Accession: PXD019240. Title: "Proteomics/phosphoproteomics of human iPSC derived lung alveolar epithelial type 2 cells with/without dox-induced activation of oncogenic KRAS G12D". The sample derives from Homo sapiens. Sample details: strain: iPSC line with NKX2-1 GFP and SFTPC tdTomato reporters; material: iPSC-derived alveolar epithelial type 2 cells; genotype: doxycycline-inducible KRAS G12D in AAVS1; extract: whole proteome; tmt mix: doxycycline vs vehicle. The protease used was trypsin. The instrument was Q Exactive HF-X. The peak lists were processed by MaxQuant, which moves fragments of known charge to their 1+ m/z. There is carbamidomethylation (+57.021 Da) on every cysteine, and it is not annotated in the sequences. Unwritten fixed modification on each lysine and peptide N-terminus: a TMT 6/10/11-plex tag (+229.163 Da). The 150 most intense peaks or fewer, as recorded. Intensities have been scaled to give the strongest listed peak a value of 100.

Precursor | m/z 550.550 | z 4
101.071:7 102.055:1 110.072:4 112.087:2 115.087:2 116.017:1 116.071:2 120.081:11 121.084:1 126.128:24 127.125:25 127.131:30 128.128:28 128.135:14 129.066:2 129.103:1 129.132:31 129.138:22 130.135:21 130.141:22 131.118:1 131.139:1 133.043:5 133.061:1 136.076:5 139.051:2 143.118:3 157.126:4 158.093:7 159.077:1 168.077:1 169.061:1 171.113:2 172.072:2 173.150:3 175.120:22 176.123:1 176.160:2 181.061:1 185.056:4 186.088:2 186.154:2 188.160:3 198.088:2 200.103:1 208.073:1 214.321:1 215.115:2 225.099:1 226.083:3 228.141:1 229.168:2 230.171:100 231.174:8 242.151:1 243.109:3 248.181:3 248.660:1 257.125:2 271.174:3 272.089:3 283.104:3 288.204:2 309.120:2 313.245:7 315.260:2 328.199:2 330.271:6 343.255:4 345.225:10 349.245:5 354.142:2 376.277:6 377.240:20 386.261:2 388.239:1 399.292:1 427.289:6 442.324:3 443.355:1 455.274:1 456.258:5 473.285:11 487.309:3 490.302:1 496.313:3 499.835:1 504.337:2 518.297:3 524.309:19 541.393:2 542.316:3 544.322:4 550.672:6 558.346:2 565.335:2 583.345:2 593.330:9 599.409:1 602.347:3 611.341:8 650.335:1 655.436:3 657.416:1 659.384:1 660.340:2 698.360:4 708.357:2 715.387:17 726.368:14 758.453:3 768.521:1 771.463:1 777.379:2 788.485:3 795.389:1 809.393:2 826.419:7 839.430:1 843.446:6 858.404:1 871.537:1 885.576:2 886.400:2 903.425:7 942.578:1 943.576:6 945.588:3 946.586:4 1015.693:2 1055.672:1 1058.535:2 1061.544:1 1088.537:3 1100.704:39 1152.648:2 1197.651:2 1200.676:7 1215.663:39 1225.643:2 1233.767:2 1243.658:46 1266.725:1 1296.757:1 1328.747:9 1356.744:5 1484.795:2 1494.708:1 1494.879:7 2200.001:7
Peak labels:
* 175.120 = y1
* 288.204 = y2
* 345.225 = y3
* 473.285 = y4
* 544.322 = y5
* 715.387 = y7
* 843.446 = y8
* 377.240 = b1
* 524.309 = b2
* 611.341 = b3
* 726.368 = b4
* 886.400 = b5
* 1243.658 = b6
* 1356.744 = b7
* 1484.795 = b8
* 158.093 = y1-NH3
* 271.174 = y2-NH3
* 328.199 = y3-NH3
* 455.274 = y4-H2O
* 456.258 = y4-NH3
* 698.360 = y7-NH3
* 826.419 = y8-NH3
* 1296.757 = y10-NH3
* 593.330 = b3-H2O
* 708.357 = b4-H2O
* 1225.643 = b6-H2O
* 349.245 = a1
* 496.313 = a2
* 583.345 = a3
* 858.404 = a5
* 1215.663 = a6
* 1328.747 = a7
* 243.109 = int. NGA
* 257.125 = int. GAQ
* 599.409 = int. KIQ
* 101.071 = immonium Q
* 112.087 = immonium R-NH3
* 120.081 = immonium F
* 133.043 = immonium C(cam)
* 230.171 = tag ion
* 126.128 = reporter ion
* 127.125 = reporter ion
* 127.131 = reporter ion
* 128.128 = reporter ion
* 128.135 = reporter ion
* 129.132 = reporter ion
* 129.138 = reporter ion
* 130.135 = reporter ion
* 130.141 = reporter ion
* 131.139 = reporter ion
* 121.084 = immonium F isotope
* 176.123 = y1 isotope
* 231.174 = tag ion isotope
Peptide call: FFSDCKIQNGAQGIR
Estimated confidence: 99%
Other candidates: none found
PTMs: only the fixed ones
Chemical formula: C91[13C]8H157N25[15N]2O27S
Calculated monoisotopic mass: 2198.1672 Da
Matched intensity: 70%
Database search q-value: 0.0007
Protein: Heterogeneous nuclear ribonucleoprotein H (HNRNPH1, P31943)
Species: Homo sapiens
Precursor neutral mass: 2198.171 Da
Order not fixed by the main ion series: N9-G10